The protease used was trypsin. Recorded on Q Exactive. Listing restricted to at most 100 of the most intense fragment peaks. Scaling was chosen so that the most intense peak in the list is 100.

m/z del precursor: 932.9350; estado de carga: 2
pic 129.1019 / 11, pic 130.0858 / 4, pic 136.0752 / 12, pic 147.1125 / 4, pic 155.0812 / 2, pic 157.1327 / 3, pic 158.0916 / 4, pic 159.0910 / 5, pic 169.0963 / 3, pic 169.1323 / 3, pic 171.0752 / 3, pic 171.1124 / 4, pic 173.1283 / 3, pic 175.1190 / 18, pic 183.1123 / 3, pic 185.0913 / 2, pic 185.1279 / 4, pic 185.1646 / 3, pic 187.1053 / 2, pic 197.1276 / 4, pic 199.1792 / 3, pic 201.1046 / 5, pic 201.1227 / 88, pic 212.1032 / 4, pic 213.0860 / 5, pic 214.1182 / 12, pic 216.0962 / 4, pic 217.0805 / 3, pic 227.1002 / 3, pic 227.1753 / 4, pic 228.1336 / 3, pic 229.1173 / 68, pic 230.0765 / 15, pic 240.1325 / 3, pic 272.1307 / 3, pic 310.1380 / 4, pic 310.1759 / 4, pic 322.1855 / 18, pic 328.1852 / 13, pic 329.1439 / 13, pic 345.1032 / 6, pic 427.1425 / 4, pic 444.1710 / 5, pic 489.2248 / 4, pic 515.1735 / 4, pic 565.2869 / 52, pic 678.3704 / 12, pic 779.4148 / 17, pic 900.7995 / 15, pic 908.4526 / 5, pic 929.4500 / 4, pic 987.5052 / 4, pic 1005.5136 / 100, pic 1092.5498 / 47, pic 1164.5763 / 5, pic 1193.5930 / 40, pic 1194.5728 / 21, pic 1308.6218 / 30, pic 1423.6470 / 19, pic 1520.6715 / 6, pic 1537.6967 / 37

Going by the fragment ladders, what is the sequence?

The uncharged mass of the precursor at m/z 932.9350 (2+) is 1863.855 Da.

In the y series, reading runs from the C-terminus and begins at water plus a proton (19.018):
y1 175.1190: +156.1012 = R
y2 322.1855: +147.0665 = F
y4 565.2869: +243.1014 = possibly D + Q, or E + N, or G + W
y5 678.3704: +113.0835 = L/I
y6 779.4148: +101.0444 = T
y7 908.4526: +129.0378 = E
y8 1005.5136: +97.0610 = P
y9 1092.5498: +87.0362 = S
y10 1193.5930: +101.0432 = T
y11 1308.6218: +115.0288 = D
y12 1423.6470: +115.0252 = D
y13 1537.6967: +114.0497 = N
The last y ion falls 327.17 short of MH+, which corresponds to an unread stretch

Beginning at a proton (1.007), read the b ions from the N-terminus:
b2 229.1173: +228.1100 = possibly D + L/I, or E + V, or M + P
b3 328.1852: +99.0679 = V

Combined: [228.1100 Da]VNDDTSPETL[243.1014 Da]FR. These steps give only the mass of each gap. I and L are not distinguished.

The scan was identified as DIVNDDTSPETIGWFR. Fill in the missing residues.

228.1100 Da is DI, whose residues add up to 228.111.
243.1014 Da is GW, whose residues add up to 243.101.
Peptide mass: 1863.864 Da (calculated).

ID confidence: almost certain, 99%
What each peak is: y1-NH3 at 158.0916 | imm(W) at 159.0910 | int. IG at 171.1124 | y1 at 175.1190 | int. SP at 185.0913 | a2 at 201.1227 | int. VN at 214.1182 | int. DT at 217.0805 | int. PE at 227.1002 | b2 at 229.1173 | int. ND at 230.0765 | b3-H2O at 310.1759 | y2 at 322.1855 | b3 at 328.1852 | int. VND at 329.1439 | int. NDD at 345.1032 | int. VNDD at 444.1710 | y4 at 565.2869 | y5 at 678.3704 | y6 at 779.4148 | y7 at 908.4526 | y8-H2O at 987.5052 | y8 at 1005.5136 | y9 at 1092.5498 | y10 at 1193.5930 | y11 at 1308.6218 | y12 at 1423.6470 | y13-NH3 at 1520.6715 | y13 at 1537.6967